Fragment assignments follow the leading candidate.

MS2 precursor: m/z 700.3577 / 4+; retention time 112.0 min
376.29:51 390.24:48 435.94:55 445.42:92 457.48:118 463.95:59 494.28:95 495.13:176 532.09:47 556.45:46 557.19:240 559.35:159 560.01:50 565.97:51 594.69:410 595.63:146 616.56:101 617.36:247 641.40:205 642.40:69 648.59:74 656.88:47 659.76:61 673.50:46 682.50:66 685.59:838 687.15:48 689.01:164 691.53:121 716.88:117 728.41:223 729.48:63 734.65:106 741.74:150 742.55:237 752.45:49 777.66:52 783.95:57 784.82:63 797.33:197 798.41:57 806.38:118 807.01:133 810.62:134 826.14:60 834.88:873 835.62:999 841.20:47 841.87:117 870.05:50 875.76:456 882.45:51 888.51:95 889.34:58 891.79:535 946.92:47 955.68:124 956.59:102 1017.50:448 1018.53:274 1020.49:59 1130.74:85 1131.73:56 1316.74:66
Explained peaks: 445.42 (y5++), 559.35 (y7++), 685.59 (y9++), 457.48 (y9+++), 741.74 (y10++), 495.13 (y10+++), 806.38 (y11++), 834.88 (y12++), 557.19 (y12+++), 891.79 (y13++), 494.28 (b2+), 641.40 (b3+), 728.41 (b4+), 888.51 (b5+), 1017.50 (b6+), 1130.74 (b7+), 1316.74 (b9+), 783.95 (b11++), 841.87 (b12++), 955.68 (b14++), 875.76 (b18+++), 642.40 (b3+ iso1), 729.48 (b4+ iso1), 889.34 (b5+ iso1), 1131.73 (b7+ iso1)
Top hit: (+229.16)-TYFSC(+57.02)EIGEIHDVEELK(+229.16)DR (99%)
Elemental formula: C117[13C]8H194N28[15N]2O40S | Organism: Paratrimastix pyriformis

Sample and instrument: Sample from Paratrimastix pyriformis. Experimental condition: material: cells; tmt channels: differential centrifugation subcellular fractions (LOPIT). Digestion: trypsin. Spectra from Orbitrap Fusion, fragmentation method CID. Fragment masses are of low resolution, good to about 0.5 m/z.